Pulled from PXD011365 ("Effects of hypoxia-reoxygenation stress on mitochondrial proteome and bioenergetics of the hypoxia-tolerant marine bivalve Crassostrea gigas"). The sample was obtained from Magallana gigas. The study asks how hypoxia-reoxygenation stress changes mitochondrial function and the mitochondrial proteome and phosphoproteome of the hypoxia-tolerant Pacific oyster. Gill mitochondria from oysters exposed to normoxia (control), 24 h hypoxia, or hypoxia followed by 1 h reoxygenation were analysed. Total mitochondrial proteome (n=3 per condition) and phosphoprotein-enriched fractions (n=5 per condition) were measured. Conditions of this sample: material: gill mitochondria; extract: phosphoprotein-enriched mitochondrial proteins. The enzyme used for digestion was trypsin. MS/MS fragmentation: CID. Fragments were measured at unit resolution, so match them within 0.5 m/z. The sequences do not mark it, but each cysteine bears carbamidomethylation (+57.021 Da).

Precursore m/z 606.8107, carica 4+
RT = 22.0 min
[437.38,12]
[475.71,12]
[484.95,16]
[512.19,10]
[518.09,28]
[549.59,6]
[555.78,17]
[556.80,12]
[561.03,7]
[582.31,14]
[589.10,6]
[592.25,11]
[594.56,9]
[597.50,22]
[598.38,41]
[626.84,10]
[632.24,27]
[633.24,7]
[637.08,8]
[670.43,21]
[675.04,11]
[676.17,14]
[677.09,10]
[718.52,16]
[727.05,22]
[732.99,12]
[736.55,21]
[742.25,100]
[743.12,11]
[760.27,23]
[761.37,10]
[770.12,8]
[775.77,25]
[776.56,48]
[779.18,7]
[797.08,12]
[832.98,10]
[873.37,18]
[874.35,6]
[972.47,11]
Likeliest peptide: VTAEDKGTGTKNHIVIQNDNNR (0.99)
Modified residues: none
Chemical formula: C99H166N34O37
Precursor error: -0.7 ppm
Intensity explained: 60%
Bonds covered: 8 of 21
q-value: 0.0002
Residues whose order the peaks leave open: V1-D5, G7-T10, K11-H13, N18-R22
Interpreted peaks: 632.24 -> y5; 760.27 -> y6; 873.37 -> y7; 437.38 -> y7++; 972.47 -> y8; 732.99 -> y12++; 594.56 -> y16+++; 637.08 -> y17+++; 670.43 -> b13++; 727.05 -> b14++; 776.56 -> b15++; 832.98 -> b16++; 598.38 -> b17+++; 518.09 -> y4 or b15+++; 742.25 -> y20+++ or y6-H2O; 633.24 -> y5 13C; 761.37 -> y6 13C; 874.35 -> y7 13C